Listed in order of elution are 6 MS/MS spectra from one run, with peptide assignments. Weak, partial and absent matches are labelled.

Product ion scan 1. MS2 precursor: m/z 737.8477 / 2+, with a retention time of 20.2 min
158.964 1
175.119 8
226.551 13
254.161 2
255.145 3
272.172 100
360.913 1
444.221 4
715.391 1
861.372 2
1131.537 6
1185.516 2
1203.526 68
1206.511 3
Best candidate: VGGESGSADTARDPR - very likely, 90%
Formula: C57H95N21O25; Explained intensity: 88%
Ion assignments:
175.119: y1
254.161: y2-18
255.145: y2-17
272.172: y2
444.221: int DTAR
715.391: y6
1185.516: b13-18
1203.526: b13

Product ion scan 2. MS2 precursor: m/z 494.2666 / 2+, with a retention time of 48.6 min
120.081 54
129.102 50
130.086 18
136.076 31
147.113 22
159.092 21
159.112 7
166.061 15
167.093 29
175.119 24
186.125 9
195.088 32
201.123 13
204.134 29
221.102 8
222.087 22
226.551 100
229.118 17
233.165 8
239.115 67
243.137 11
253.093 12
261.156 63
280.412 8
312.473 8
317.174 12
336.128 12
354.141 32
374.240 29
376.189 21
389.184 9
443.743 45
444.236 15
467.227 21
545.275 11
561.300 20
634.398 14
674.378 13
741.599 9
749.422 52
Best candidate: THDIFIGGK - near certain, 99%
Formula: C45H70N12O13; Explained intensity: 59%
Ion assignments:
120.081: imm. F
129.102: y1-18
130.086: y1-17
147.113: y1
186.125: y2-18
201.123: int DI-28
204.134: y2
221.102: b2-18
229.118: int DI
239.115: b2
253.093: int HD
261.156: y3
336.128: b3-18
354.141: b3
374.240: y4
376.189: int DIF
443.743: y8^2+
467.227: b4
634.398: y6
749.422: y7

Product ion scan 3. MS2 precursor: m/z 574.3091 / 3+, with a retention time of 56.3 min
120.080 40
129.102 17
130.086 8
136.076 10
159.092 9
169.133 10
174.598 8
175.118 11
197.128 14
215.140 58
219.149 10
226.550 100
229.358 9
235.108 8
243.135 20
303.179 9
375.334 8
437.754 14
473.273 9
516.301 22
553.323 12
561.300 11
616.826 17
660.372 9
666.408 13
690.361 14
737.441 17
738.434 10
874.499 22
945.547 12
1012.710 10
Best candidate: unassigned

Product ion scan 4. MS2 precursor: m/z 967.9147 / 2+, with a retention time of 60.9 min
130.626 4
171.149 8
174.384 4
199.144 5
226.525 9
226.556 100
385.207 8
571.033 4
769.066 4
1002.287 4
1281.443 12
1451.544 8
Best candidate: VVADVGISC[Carbamidomethyl]DNC[Carbamidomethyl]FYC[Carbamidomethyl]R - very likely, 90%
Formula: C80H123N23O27S3; Explained intensity: 24%
Ion assignments:
171.149: a2
199.144: b2
385.207: b4
1281.443: y9
1451.544: y11

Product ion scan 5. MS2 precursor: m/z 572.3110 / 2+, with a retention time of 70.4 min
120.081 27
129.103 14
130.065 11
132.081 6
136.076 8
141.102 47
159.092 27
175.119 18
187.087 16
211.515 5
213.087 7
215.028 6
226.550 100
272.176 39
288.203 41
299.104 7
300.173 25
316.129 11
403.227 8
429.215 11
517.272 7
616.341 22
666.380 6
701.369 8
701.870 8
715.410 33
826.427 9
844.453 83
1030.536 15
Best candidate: LWEVVNN[Deamidated]LR - near certain, 98%
Formula: C52H82N14O15; Explained intensity: 54%
Ion assignments:
159.092: imm. W
175.119: y1
272.176: a2
288.203: y2
300.173: b2
316.129: int WE
403.227: y3
429.215: b3
517.272: y4
616.341: y5
715.410: y6
844.453: y7
1030.536: y8

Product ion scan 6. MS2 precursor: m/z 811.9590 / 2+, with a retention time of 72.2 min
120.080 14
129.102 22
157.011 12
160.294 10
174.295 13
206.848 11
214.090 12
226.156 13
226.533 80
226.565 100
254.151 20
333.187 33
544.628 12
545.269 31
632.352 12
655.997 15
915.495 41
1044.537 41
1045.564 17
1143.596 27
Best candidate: LLGPVVEGTIVPN[Deamidated]GTR - very likely, 90%
Formula: C72H123N19O23; Explained intensity: 36%
Ion assignments:
254.151: int GPV
333.187: y3
545.269: y5
915.495: y9
1044.537: y10
1143.596: y11

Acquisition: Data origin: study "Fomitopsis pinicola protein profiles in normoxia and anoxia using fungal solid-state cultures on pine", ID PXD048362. Sample source (organism): Fomitopsis pinicola. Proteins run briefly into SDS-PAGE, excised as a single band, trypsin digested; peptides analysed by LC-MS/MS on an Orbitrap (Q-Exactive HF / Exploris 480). The sample was digested using trypsin. The instrument in this experiment was Orbitrap Exploris 480.